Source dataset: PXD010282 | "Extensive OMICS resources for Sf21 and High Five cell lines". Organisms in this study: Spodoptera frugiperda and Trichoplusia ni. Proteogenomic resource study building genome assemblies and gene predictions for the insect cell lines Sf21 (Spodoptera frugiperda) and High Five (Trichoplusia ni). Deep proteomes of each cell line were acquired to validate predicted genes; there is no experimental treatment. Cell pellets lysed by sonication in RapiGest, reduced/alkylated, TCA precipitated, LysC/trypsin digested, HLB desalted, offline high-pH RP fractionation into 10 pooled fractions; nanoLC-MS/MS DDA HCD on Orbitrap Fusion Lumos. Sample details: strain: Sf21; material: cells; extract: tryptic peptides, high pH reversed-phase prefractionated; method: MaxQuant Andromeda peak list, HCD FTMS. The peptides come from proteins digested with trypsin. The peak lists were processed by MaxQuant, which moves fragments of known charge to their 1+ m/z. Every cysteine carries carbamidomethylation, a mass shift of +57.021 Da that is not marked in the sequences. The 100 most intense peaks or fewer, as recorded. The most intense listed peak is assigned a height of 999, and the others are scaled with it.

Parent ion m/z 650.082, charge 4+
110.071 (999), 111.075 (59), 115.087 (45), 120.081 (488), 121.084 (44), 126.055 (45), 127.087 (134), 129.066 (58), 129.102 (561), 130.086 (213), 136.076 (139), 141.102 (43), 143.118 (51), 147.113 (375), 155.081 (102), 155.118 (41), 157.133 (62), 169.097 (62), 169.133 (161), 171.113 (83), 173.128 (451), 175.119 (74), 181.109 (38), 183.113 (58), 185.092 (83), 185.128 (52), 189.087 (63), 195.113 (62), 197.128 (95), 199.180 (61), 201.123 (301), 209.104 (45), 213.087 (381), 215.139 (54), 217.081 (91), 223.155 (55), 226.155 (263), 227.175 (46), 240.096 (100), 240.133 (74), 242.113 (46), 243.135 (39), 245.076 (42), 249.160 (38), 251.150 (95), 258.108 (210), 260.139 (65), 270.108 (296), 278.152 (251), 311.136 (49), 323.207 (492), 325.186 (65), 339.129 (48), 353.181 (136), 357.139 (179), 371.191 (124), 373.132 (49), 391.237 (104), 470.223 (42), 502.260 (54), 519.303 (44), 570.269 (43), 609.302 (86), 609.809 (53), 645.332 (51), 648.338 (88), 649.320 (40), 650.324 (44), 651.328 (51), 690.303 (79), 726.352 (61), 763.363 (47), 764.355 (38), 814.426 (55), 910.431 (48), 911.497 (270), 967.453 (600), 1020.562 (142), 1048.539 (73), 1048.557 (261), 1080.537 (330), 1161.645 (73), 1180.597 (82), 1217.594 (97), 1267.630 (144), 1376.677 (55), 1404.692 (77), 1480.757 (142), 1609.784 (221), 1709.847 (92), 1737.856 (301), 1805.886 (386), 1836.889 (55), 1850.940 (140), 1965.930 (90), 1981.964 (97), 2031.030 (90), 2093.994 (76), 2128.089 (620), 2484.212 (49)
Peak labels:
* 110.071 = imm H
* 111.075 = imm H isotope
* 120.081 = imm F
* 121.084 = imm F isotope
* 127.087 = internal GP-CO
* 129.102 = y1-H2O
* 130.086 = y1-NH3
* 143.118 = internal LG-CO
* 147.113 = y1
* 155.081 = internal GP
* 169.133 = internal PV-CO
* 171.113 = internal LG
* 173.128 = a2
* 181.109 = internal AH-CO
* 183.113 = b2-H2O
* 185.092 = internal PD-CO
* 195.113 = internal PP
* 197.128 = internal PV
* 201.123 = b2
* 209.104 = internal AH
* 213.087 = internal PD
* 217.081 = internal DE-CO
* 223.155 = internal HL-CO
* 226.155 = internal PK
* 240.096 = internal EQ-H2O
* 240.133 = b3-H2O
* 242.113 = internal SGP
* 245.076 = internal DE
* 251.150 = internal HL
* 258.108 = internal EQ
* 270.108 = internal GPD
* 278.152 = y2
* 323.207 = internal PPK
* 353.181 = internal EQL-H2O
* 357.139 = internal SGPD
* 371.191 = internal EQL
* 373.132 = internal DEQ
* 391.237 = y3
* 470.223 = b5
* 609.302 = y10²⁺
* 609.809 = y10²⁺ isotope
* 645.332 = y17³⁺
* 648.338 = y5
* 763.363 = y6
* 910.431 = y7
* 967.453 = y8
* 1080.537 = y9
* 1217.594 = y10
* 1805.886 = y16
* 2031.030 = y18
* 2128.089 = y19
* 2484.212 = y23
Plausible peptides:
1. ISGPDPPKPVSSFAHLGFDEQLMK	0.99
Mods: none
Elemental formula: C118H181N29O35S
Intensity explained: 71%
Cleavages seen: 15 of 23
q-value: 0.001
Measured neutral mass: 2596.299 Da